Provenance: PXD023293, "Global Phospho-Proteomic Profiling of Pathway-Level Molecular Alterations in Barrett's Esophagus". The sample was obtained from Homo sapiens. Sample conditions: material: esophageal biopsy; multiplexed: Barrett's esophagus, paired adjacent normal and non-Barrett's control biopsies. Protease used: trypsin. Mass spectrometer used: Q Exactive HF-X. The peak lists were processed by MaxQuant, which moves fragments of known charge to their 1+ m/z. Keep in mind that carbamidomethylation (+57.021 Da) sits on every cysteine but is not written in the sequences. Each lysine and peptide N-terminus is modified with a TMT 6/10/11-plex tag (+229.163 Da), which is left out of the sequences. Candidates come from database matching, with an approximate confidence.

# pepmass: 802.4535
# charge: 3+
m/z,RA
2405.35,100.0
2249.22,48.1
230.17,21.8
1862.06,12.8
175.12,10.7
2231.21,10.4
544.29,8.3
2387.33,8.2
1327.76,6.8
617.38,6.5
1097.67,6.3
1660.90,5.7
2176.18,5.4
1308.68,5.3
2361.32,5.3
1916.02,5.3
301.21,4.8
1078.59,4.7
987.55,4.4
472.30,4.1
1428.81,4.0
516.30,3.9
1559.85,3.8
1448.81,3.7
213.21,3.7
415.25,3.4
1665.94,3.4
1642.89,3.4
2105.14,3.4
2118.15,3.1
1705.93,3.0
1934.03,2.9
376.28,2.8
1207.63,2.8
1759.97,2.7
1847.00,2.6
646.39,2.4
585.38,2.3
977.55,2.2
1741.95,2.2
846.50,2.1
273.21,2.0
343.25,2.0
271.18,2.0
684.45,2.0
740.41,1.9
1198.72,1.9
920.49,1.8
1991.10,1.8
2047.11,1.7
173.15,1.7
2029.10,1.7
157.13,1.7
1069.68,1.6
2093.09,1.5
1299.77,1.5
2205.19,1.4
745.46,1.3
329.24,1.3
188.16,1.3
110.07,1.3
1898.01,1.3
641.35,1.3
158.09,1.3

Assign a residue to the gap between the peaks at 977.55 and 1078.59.
The distance between the peaks is 101.04, which fits the residue mass of threonine (T), 101.05.

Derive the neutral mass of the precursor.
The neutral mass is 2404.339 Da, from (m/z − 1.00728) × 3.

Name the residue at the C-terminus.
Arginine [R].

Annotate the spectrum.
- y_1 +R, 175.12
- y_6, 646.39
- y_7 +V, 745.46
- y_8 +T, 846.50
- y_9 +M, 977.55
- y_10 +T, 1078.59
- y_11 +E, 1207.63
- y_12 +T, 1308.68
- y_13 +K, 1665.94
- y_15 +PV, 1862.06
- y_16 +E, 1991.10
- y_17 +N, 2105.14
- b_1 +A, 301.21
- b_2 +N, 415.25
- b_3 +E, 544.29
- b_4 +P, 641.35
- b_5 +V, 740.41
- b_6 +K, 1097.67
- b_7 +T, 1198.72
- b_8 +E, 1327.76
- b_9 +T, 1428.81
- b_10 +M, 1559.85
- b_11 +T, 1660.90
- b_12 +V, 1759.97
- b_13 +S, 1847.00
- b_14 +S, 1934.03
- b_15 +L, 2047.11
- b_16 +A, 2118.15
- y_1-NH3, 158.09
- y_2-NH3, 271.18
- b_11-H2O, 1642.89
- b_12-H2O, 1741.95
- b_14-H2O, 1916.02
- b_15-H2O, 2029.10
- a_1, 273.21
- a_3, 516.30
- a_6, 1069.68
- a_8, 1299.77
- parent, 2405.35
- whole tag, 230.17

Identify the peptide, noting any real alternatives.
ANEPVKTETMTVSSLAIR
Confidence: firm, 99%

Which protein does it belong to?
Isoform 4 of Band 4.1-like protein 1 (EPB41L1, Q9H4G0-4), residues 511 to 528.

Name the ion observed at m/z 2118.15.
mz=2118.15; ion=b_16; description=the first 16 residues (ANEPVKTETMTVSSLA), charge 1+

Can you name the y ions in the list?
y1, y6, y7, y8, y9, y10, y11, y12, y13, y15, y16 and y17.

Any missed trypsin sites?
1 (after K6).